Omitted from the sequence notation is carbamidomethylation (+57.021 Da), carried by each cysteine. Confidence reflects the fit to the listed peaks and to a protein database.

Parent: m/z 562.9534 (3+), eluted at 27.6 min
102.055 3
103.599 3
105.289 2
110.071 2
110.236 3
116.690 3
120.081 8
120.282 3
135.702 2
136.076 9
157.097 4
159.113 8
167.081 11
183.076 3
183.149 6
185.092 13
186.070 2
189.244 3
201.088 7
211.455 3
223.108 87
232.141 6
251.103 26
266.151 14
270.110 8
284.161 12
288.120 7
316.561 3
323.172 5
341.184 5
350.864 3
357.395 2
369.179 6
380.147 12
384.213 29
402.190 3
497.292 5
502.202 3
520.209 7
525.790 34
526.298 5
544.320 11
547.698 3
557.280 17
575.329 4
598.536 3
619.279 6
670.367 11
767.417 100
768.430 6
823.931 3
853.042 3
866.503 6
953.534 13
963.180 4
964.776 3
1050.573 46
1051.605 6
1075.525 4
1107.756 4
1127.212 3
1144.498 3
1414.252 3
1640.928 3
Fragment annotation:
- 767.417: y(7)+
- 223.108: a(2)+
- 1050.573: y(10)+
- 525.790: y(10)++
- 384.213: y(7)++
- 251.103: b(2)+
- 557.280: y(5)+
- 266.151: int(SVP-H2O)
- 185.092: int(PS)
- 380.147: b(3)+
- 284.161: int(SVP)
- 670.367: y(6)+
- 167.081: int(PS-H2O)
- 136.076: imm Y
- 270.110: int(EAS-H2O)
- 201.088: int(EA)
- 288.120: int(EAS)
- 520.209: b(5)-H2O+
- 232.141: y(2)+
- 619.279: b(6)-H2O+
- 157.097: int(PS-CO)
- 575.329: y(11)++
- 183.076: int(EA-H2O)
- 102.055: imm E
- 110.071: imm H
Ranking:
1) SYEASVPSVPISTHGR (99%)
PTMs: none
Share of listed intensity explained: 74%
Bonds covered: 8 of 15
Protein: Thyroglobulin (TG, P01266)
Species: Homo sapiens
Measured neutral mass: 1685.838 Da
Stretches of unproven order: S1-Y2, A4-S5, P7-V9, S12-H14, G15-R16

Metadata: Sample organism: Homo sapiens. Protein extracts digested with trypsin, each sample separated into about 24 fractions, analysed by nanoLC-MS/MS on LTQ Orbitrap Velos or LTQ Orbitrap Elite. The fragmentation method was HCD.